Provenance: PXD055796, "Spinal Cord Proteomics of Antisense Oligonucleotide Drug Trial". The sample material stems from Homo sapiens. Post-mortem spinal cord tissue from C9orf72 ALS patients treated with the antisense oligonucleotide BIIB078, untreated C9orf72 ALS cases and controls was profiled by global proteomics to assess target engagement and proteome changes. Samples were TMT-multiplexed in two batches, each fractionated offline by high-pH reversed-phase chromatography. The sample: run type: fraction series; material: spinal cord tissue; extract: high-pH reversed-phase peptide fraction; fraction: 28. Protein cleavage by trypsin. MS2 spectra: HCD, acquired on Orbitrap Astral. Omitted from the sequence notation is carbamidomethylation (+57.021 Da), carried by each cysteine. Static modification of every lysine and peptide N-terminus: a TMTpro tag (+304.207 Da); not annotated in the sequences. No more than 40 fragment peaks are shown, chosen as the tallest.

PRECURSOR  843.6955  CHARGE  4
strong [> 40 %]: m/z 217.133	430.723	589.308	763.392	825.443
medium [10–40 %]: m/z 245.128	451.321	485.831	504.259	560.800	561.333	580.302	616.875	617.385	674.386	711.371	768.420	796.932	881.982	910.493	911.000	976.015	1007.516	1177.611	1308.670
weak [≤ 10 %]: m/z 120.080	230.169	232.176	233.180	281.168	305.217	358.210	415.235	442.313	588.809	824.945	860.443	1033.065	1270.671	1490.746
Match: AGQSDPFLGMIMGLGGGMDFDSKK
Estimated confidence: confident, 99%
Modified residues: only the fixed ones
Monoisotopic mass: 3370.7545 Da
Mass error: -0.5 ppm
Share of listed intensity explained: 62%
Source protein: NAD-dependent protein deacetylase sirtuin-2 (SIRT2, Q8IXJ6)
Organism: Homo sapiens
Peak annotations:
763.392	b5
825.443	y10++
217.133	int. PF-CO
1007.516	b7
911.000	y12++ isotope
881.982	y11++
674.386	y6++
245.128	int. PF
976.015	y13++
1308.670	b10
485.831	y3++
796.932	y9++
910.493	y12++
1177.611	b9
616.875	y5++
561.333	b3
451.321	y1
768.420	y8++
358.210	int. PFL
415.235	int. PFLG
442.313	y2++
120.080	imm. F
860.443	b6